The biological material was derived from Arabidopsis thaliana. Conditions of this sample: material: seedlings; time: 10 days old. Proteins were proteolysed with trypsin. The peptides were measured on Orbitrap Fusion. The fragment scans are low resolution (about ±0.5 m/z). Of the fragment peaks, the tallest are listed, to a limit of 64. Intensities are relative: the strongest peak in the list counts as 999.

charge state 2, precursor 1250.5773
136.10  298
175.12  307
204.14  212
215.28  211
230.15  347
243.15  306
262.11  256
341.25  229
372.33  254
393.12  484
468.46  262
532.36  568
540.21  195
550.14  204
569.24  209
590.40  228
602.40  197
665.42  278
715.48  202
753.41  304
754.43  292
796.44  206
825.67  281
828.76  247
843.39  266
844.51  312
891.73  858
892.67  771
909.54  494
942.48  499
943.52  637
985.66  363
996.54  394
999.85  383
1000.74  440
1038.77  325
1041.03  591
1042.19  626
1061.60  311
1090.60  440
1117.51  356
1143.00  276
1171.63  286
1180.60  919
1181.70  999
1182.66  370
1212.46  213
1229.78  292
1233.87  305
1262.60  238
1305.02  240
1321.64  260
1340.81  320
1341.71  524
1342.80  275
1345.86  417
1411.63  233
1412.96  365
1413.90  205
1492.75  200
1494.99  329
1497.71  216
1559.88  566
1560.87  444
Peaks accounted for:
ion	m/z
y1	175.12
y4	532.36
y9	1180.60
y10	1340.81
y11	1411.63
b2	243.15
b6	715.48
b7	843.39
b8	942.48
a2	215.28
a9	1061.60
immonium Y	136.10
Possible sequences: {"IEIEETQVFAC(+57.02)PVC(+57.02)YEPLM(+15.99)R": "99%"}
Elemental formula: C109H170N26O35S3 | Monoisotopic mass: 2499.1484 Da | Precursor error: -3.3 ppm | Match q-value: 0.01 | Protein match: Uncharacterized methyltransferase At2g41040, chloroplastic (At2g41040, Q0WPT7) | Location: 71-90 | Neutral mass: 2499.140 Da